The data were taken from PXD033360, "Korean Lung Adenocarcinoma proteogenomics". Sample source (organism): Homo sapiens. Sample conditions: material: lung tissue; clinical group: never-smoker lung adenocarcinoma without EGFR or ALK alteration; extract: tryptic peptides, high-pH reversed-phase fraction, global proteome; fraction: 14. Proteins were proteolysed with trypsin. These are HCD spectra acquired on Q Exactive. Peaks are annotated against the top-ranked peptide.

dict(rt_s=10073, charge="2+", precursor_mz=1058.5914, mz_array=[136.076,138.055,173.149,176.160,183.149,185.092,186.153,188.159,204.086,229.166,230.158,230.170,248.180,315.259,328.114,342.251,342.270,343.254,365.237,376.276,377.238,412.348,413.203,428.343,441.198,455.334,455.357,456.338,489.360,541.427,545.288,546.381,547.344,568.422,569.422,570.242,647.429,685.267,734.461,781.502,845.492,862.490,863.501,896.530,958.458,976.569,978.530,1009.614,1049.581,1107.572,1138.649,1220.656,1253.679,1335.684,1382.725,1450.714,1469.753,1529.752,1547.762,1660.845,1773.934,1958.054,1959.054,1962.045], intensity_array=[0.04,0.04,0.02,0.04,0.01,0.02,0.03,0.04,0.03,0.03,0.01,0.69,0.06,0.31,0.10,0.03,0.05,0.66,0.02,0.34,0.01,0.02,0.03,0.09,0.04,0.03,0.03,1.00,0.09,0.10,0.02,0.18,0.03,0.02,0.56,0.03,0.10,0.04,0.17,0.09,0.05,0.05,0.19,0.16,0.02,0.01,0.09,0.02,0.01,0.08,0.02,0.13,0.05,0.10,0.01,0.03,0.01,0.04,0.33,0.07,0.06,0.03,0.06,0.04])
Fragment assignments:
  456.338 b2
  230.170 whole tag
  343.254 b1
  569.422 b3
  376.276 y1
  1547.762 y12
  315.259 a1
  863.501 y6
  546.381 y3
  734.461 y5
  896.530 b6
  1220.656 y9
  541.427 a3
  647.429 y4
  1335.684 y10
  328.114 internal PDD
  978.530 y7
  781.502 b5
  428.343 a2
  489.360 y2
  1107.572 y8
  1660.845 y13
  1773.934 y14
  845.492 y6-H2O
  1253.679 b9
  1529.752 y12-H2O
  441.198 internal LPDD
  685.267 internal PDDIED
  1450.714 y11
  570.242 internal PDDIE
  1138.649 b8
  1009.614 b7
  545.288 y8-H2O^2
  1049.581 p-H2O^2
  1382.725 b10
  1469.753 b11
Candidate sequences:
1. [TMT6plex]-ILLPDDIEDESTGLK[TMT6plex] 99%
Modified residues: a TMT 6/10/11-plex tag on the N-terminus and a TMT 6/10/11-plex tag on K15
Formula: C88[13C]8H160N18[15N]2O32
Error: -1.6 ppm
Matched intensity: 88%
Bonds covered: 14 of 14
Protein's organism: Homo sapiens
Precursor neutral mass: 2115.168 Da